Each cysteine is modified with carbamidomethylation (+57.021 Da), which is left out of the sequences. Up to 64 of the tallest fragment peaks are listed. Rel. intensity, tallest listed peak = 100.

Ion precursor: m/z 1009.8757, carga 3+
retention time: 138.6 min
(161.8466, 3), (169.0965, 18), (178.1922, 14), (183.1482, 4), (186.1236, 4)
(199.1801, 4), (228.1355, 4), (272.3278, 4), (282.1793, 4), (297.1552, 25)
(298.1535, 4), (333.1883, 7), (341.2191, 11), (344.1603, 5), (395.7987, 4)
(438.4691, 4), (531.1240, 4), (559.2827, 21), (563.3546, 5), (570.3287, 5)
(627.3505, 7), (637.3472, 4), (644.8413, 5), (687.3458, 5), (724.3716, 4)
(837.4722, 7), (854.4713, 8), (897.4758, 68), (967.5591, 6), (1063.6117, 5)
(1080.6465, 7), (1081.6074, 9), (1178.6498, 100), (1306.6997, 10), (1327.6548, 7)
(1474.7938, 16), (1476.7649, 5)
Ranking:
1. IINLGPVM[Oxidation]LISEEQPAQPALPIQPEGTR - 0.90
Formula: C134H223N35O42S
Cleavages seen: 12 of 27
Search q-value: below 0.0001
Protein match: Type 2 phosphatidylinositol 4,5-bisphosphate 4-phosphatase (PIP4P2, Q8N4L2)
Residues: 124-151
Taxon: Homo sapiens
Neutral mass: 3026.605 Da
Labelled peaks: 169.10 = PA internal, 199.18 = a2, 228.14 = IN internal, 282.18 = PAL internal, 297.16 = QPA internal, 333.19 = y3, 341.22 = b3, 344.16 = PVM[Oxidation] internal, 559.28 = y5, 570.33 = PVM[Oxidation]LI internal, 644.84 = y12-H2O++, 687.35 = y6, 854.47 = b8, 897.48 = y8, 967.56 = b9, 1063.61 = b10-NH3, 1080.65 = b10, 1081.61 = y10, 1178.65 = y11, 1306.70 = y12, 1474.79 = y14

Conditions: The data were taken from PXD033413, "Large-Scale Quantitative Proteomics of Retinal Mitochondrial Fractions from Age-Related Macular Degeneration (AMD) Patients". The sample was taken from Homo sapiens. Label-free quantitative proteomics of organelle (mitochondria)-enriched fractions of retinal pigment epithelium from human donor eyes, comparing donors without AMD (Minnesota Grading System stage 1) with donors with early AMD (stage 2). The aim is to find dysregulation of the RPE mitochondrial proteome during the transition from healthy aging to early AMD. Sample conditions: material: retinal pigment epithelium, organelle-enriched fraction; clinical group: early AMD (Minnesota Grading System stage 2). The protease used was trypsin. MS instrument: Orbitrap Fusion Lumos.